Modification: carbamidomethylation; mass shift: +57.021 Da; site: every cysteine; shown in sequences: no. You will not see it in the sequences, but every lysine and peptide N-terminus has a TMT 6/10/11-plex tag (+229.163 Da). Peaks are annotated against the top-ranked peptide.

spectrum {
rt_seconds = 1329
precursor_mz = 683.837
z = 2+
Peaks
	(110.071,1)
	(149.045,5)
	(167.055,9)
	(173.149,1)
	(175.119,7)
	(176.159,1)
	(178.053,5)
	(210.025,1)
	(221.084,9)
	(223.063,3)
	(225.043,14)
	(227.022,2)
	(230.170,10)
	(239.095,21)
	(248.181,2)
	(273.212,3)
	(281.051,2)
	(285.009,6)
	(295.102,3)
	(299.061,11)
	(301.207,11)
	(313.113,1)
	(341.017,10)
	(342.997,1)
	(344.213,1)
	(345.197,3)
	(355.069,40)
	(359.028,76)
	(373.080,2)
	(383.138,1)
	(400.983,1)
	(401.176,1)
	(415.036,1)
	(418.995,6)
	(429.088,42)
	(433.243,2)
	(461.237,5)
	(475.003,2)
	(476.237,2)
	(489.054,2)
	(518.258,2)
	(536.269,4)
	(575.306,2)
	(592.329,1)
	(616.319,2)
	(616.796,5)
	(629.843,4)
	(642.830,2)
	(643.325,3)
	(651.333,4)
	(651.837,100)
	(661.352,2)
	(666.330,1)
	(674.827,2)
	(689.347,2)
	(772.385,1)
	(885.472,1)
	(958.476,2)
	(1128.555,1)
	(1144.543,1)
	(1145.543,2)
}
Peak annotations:
175.119: y_1
230.170: tag ion
345.197: b_1
401.176: y_3-NH3
476.237: b_2
575.306: b_3
651.837: parent-CH4SO^2+
661.352: a_4
674.827: parent-H2O^2+
689.347: b_4
772.385: b_5-CH4SO
885.472: b_6-CH4SO
958.476: y_8-CH4SO
1128.555: b_8-CH4SO
Possible peptides:
#1 DMVNM[Oxidation]LNER, probability 55%
Measured neutral mass: 1365.659 Da

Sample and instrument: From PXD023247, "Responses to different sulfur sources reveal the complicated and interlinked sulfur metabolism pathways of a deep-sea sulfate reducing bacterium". Taxon: Oceanidesulfovibrio marinus. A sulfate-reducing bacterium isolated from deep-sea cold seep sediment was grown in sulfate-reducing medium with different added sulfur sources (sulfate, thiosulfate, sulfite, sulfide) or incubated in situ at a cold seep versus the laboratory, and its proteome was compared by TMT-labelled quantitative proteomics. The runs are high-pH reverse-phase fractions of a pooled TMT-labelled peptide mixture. Cells lysed by sonication in 8 M urea; reduced, alkylated, trypsin digested; TMT labelled, pooled; high-pH reverse-phase fractionation; nanoLC-MS/MS on Q Exactive Plus, NSI positive mode, data-dependent acquisition. Conditions of this sample: run type: fraction series; strain: CS1; material: cells. Cleavage enzyme: trypsin. The peptide ions were fragmented by HCD; the mass spectrometer was Q Exactive Plus.